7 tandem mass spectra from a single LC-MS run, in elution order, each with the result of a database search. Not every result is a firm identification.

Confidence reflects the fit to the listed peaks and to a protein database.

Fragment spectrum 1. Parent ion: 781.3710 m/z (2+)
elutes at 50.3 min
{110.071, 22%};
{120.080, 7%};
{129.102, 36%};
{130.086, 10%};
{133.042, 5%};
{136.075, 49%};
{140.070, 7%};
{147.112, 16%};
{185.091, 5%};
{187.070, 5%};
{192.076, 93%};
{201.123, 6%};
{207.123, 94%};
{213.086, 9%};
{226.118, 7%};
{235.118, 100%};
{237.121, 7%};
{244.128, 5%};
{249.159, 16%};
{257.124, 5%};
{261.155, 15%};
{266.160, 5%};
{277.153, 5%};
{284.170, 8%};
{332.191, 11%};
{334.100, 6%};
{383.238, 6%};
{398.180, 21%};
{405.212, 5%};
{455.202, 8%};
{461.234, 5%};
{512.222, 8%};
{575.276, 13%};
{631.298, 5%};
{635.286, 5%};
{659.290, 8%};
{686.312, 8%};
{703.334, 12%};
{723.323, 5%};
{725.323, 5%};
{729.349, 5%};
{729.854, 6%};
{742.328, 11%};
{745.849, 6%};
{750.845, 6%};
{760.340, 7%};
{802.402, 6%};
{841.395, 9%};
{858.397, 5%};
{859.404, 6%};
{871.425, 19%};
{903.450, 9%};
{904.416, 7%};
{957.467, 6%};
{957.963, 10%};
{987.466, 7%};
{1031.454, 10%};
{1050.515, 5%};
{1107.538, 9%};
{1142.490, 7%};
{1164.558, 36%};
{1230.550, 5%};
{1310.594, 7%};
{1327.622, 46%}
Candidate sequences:
#1 [+26.0157]-AHYGGFTVQNEANK - moderate, 80%
Annotation:
b2: 235.118
a2: 207.123
imm Y: 136.075
y12: 1327.622
y1-H2O: 129.102
y11: 1164.558
imm H: 110.071
b3: 398.180
y1: 147.112
y2: 261.155
y5: 575.276
y6: 703.334
y3: 332.191
b7-H2O: 742.328
y1-NH3: 130.086
b8-H2O: 841.395
y8: 903.450
y10: 1107.538
b6: 659.290
b4: 455.202
b5: 512.222
y6-NH3: 686.312
imm F: 120.080
b7: 760.340
y12-NH3: 1310.594
b9: 987.466
int(TV): 201.123
y7: 802.402
b8: 859.404
int(GFTV): 405.212
b11: 1230.550
y2-NH3: 244.128
y4: 461.234
a6: 631.298
y9: 1050.515

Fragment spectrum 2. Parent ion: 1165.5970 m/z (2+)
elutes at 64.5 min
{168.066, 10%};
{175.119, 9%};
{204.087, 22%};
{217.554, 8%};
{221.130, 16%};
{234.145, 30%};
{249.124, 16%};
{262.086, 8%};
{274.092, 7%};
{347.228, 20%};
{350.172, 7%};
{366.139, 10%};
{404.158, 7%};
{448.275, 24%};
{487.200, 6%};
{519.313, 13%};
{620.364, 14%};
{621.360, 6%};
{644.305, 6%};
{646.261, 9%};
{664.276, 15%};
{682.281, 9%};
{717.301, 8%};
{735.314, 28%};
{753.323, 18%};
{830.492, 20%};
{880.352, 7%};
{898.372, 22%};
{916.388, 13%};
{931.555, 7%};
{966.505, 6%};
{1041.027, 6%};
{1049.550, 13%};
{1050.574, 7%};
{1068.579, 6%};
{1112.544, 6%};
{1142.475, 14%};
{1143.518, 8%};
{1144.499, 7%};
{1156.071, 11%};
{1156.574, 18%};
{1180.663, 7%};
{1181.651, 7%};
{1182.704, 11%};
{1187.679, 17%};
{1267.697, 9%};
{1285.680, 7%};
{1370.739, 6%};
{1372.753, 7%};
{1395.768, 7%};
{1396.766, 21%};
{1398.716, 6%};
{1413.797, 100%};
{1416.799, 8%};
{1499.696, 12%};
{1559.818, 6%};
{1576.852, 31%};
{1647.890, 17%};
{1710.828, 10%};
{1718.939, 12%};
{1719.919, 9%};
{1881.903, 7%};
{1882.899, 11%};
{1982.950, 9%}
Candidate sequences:
#1 TFTC[+57.0215]TAAYPESK[+42.0470]TPLTATLSK - strong, 85%
Modified residues: carbamidomethylation on C4 and trimethylation on K12
Molecular formula: C104H168N24O34S
Theoretical neutral mass: 2329.1875 Da
Protein: Immunoglobulin heavy constant alpha 1 (IGHA1, P01876)
Annotation:
y2: 234.145
b7-H2O: 735.314
y4: 448.275
b8-H2O: 898.372
y3: 347.228
y8: 830.492
b7: 753.323
parent-H2O 2+: 1156.574
a2: 221.130
b2: 249.124
b6-H2O: 664.276
b10: 1142.475
y6: 620.364
b8: 916.388
y5: 519.313
b17: 1882.899
b15: 1710.828
y16: 1719.919
b6: 682.281
int(TC[+57.0215]): 262.086
b3: 350.172
int(C[+57.0215]TAA): 404.158
y9: 931.555

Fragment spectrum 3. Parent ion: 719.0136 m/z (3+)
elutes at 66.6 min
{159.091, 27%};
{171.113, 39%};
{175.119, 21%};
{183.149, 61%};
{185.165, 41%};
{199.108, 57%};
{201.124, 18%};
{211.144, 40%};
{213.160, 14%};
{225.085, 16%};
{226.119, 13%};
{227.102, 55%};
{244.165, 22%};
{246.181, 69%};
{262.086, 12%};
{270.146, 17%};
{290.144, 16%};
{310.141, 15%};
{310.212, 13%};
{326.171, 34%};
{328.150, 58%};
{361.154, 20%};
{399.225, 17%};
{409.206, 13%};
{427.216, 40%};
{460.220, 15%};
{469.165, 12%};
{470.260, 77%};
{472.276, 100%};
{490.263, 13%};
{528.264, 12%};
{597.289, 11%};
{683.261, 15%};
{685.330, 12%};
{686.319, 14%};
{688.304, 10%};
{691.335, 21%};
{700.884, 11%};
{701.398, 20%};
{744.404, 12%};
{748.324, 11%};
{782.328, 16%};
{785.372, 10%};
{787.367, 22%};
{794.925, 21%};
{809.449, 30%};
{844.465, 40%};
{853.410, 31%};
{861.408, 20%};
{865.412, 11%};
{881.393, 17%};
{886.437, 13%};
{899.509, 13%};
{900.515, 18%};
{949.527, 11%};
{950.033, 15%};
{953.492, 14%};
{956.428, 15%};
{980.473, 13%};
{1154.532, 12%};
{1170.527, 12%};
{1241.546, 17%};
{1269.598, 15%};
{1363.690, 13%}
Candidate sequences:
#1 TPEVTC[+57.0215]VVVDVSH[+15.9949]EDPEVK - weak, 50%
Annotation:
y4: 472.276
y2: 246.181
b3: 328.150
b2: 199.108
b4: 427.216
a2: 171.113
int(PEV): 326.171
b7: 787.367
int(VTC[+57.0215]): 361.154
a4: 399.225
y8: 956.428
int(VTC[+57.0215]V): 460.220
y11: 1269.598
b3-H2O: 310.141
int(PEVTC[+57.0215]V): 686.319
b4-H2O: 409.206
b8: 886.437
b5: 528.264
y18 3+: 685.330
y10: 1170.527
b6: 688.304

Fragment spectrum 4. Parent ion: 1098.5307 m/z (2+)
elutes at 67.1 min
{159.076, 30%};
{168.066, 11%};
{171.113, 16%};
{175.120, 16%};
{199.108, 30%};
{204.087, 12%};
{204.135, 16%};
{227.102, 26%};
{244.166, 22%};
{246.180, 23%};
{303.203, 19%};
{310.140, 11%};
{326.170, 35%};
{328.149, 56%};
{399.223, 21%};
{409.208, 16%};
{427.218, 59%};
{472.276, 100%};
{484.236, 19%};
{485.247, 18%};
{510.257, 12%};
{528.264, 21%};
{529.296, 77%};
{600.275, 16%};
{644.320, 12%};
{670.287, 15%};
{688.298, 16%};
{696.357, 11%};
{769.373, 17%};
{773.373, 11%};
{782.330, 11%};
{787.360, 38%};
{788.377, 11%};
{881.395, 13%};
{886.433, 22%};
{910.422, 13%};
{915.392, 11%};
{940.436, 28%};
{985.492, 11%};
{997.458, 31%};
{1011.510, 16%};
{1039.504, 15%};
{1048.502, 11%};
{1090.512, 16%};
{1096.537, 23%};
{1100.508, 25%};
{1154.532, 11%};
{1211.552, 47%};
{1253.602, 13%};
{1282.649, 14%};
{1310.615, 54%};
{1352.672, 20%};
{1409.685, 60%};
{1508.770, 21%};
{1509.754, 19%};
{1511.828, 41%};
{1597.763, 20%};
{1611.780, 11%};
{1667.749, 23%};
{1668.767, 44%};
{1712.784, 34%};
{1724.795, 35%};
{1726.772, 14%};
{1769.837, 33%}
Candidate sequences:
#1 TPEVTC[+57.0215]VVVDVSHEDPEVK[+57.0215] - weak, 60%
#2 TPEVTC[+57.0215]VVVDVSHEDPE[+57.0215]VK - very weak, 10%
The peaks do not settle the modification site.
Annotation for the first candidate:
y4: 529.296
y12: 1409.685
b4: 427.218
b3: 328.149
y11: 1310.615
y10: 1211.552
y14: 1668.767
b7: 787.360
int(PEV): 326.170
y15: 1769.837
y8: 997.458
b2: 199.108
int(PE): 227.102
b10: 1100.508
y9: 1096.537
b15: 1667.749
b8: 886.433
y13: 1508.770
b5: 528.264
a4: 399.223
y2: 303.203
a2: 171.113
b4-H2O: 409.208
b6: 688.298
y1: 204.135
b6-H2O: 670.287
y18-NH3 2+: 1039.504
y7: 910.422
y5: 644.320
b5-H2O: 510.257
b3-H2O: 310.140
y6: 773.373
b9: 985.492

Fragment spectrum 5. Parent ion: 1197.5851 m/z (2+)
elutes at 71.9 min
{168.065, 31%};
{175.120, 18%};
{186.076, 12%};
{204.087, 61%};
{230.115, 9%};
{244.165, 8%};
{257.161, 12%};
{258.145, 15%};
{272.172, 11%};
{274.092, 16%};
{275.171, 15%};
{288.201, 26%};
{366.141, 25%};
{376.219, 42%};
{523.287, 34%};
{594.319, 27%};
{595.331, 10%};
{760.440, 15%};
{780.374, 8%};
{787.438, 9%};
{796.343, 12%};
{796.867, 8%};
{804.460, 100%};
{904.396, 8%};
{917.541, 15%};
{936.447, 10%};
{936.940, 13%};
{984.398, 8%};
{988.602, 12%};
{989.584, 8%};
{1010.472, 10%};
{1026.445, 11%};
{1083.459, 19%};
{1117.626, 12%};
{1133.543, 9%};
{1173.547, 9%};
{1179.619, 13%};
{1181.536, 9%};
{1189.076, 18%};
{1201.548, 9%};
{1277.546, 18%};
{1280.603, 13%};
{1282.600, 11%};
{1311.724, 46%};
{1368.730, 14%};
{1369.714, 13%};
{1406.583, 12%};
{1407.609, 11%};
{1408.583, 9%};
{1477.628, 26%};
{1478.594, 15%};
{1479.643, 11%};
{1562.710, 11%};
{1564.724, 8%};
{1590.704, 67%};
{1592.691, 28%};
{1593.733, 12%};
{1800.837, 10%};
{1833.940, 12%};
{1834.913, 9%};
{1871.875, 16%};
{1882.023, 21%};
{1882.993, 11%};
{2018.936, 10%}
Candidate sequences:
#1 KGDTFSC[+57.0215]MVGH[+57.0215]EALPLAFTQK - weak, 55%
#2 KGDTFSC[+57.0215]M[+57.0215]VGHEALPLAFTQK - very weak, 10%
The peaks do not settle the modification site.
Annotation for the first candidate:
y7: 804.460
b14: 1590.704
y11: 1311.724
y3: 376.219
y4: 523.287
y5: 594.319
b13: 1477.628
b10: 1083.459
parent-NH3 2+: 1189.076
b11: 1277.546
b17: 1871.875
y2: 275.171
y2-NH3: 258.145
y8: 917.541
y12: 1368.730
b17 2+ isotope: 936.940
b7: 796.343
y2-H2O: 257.161
y10: 1117.626
b12: 1406.583
y9: 988.602
a14: 1562.710
b9: 1026.445
b16: 1800.837
b17 2+: 936.447
b18: 2018.936
y7-NH3: 787.438
y20 2+: 1133.543
int(TQ): 230.115

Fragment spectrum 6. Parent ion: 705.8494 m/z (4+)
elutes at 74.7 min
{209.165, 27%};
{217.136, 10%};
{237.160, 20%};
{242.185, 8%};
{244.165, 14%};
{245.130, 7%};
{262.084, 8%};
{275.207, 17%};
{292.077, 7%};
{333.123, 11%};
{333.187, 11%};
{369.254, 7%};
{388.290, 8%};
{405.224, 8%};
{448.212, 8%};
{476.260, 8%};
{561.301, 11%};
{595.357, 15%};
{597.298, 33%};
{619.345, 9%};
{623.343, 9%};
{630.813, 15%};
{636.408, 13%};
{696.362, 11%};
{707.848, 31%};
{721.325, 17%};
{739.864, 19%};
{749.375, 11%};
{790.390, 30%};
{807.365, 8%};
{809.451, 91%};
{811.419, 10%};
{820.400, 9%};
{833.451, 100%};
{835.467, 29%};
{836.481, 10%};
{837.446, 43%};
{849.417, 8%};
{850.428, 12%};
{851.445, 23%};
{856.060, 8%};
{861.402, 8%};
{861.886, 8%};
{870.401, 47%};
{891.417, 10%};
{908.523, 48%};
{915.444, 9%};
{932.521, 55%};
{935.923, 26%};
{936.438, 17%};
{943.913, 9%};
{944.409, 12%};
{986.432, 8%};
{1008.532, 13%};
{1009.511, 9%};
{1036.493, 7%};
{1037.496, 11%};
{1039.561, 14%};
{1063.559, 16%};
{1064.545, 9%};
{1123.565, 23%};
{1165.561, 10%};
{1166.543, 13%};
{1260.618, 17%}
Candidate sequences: no confident match

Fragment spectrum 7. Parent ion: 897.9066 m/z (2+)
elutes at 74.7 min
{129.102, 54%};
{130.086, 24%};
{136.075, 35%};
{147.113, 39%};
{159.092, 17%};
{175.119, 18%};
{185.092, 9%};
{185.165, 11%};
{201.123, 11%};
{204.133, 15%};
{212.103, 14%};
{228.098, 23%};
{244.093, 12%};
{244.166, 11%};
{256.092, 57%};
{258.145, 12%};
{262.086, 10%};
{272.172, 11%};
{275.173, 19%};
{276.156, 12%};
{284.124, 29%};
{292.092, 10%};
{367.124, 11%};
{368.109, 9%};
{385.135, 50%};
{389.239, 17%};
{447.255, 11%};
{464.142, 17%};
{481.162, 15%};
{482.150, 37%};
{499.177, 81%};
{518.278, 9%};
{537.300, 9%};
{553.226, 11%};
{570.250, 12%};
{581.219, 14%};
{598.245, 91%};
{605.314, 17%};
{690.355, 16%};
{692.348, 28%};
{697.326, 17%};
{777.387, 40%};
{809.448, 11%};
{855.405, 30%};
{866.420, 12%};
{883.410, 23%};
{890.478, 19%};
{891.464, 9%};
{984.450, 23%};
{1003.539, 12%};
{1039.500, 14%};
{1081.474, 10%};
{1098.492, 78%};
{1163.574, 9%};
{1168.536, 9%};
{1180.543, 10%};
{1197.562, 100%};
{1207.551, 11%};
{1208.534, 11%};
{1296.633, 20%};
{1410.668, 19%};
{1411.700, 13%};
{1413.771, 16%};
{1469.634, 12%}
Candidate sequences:
#1 [+26.0157]-DNENVVNEYSSELEK - moderate, 70%
Annotation:
y10: 1197.562
b5: 598.245
b4: 499.177
y9: 1098.492
b2: 256.092
y1-H2O: 129.102
b3: 385.135
y1: 147.113
b4-NH3: 482.150
imm Y: 136.075
y7: 855.405
y6: 692.348
y1-NH3: 130.086
a2: 228.098
y8: 984.450
y11: 1296.633
y12: 1410.668
y5: 605.314
y3: 389.239
b4-H2O: 481.162
b5-NH3: 581.219
y2-H2O: 258.145
a5: 570.250
y2: 276.156
int(NE): 244.093
b3-H2O: 367.124
y9-NH3: 1081.474
y10-NH3: 1180.543
y4: 518.278
b3-NH3: 368.109

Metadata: Species sampled: Homo sapiens. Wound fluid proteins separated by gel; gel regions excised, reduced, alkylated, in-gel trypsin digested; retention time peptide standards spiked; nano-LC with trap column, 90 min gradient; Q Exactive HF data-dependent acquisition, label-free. Recorded for this sample: material: wound fluid; clinical group: fingertip amputation wound; treatment: silicone finger cap. Proteolysis: trypsin. Instrument for these spectra: Q Exactive HF.